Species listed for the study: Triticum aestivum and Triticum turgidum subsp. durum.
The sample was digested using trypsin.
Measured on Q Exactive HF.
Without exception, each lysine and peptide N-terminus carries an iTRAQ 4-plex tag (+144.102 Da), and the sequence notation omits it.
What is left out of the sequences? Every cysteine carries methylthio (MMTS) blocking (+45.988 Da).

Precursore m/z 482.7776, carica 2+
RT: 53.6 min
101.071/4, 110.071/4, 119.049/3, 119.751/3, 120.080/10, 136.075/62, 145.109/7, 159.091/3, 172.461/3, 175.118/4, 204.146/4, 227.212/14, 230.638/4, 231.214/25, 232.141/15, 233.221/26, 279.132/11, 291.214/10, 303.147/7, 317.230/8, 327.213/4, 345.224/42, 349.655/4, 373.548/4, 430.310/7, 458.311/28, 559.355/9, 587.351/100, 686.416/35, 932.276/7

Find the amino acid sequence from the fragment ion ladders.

Precursor m/z = 482.7776, charge = 2+, neutral mass = 963.541 Da.

Here is the b series, read from the N-terminus and starting from a proton (1.007):
b1 232.141: +231.134 = S with the terminal +144.10
b2 345.224: +113.083 = L/I
b3 458.311: +113.087 = L/I
b4 587.351: +129.040 = E
b5 686.416: +99.065 = V
Last b -> MH+ - H2O (whole peptide): 260.12 = tentatively L/I + M(+15.99), or P + Y, order unknown

Together the steps give SLLEV<gap 260.12>, with each open stretch written as its mass. Leu and Ile weigh the same, so both are written L.

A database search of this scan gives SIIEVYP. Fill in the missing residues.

YP accounts for the 260.12 gap (calc. 260.116).
The peptide's calculated mass is 963.540 Da.

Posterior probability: 0.98
Labelled peaks:
136.075 → immonium Y
145.109 → cleaved tag
204.146 → a_1
232.141 → b_1
279.132 → y_2
317.230 → a_2
327.213 → b_2-H2O
345.224 → b_2
430.310 → a_3
458.311 → b_3
559.355 → a_4
587.351 → b_4
686.416 → b_5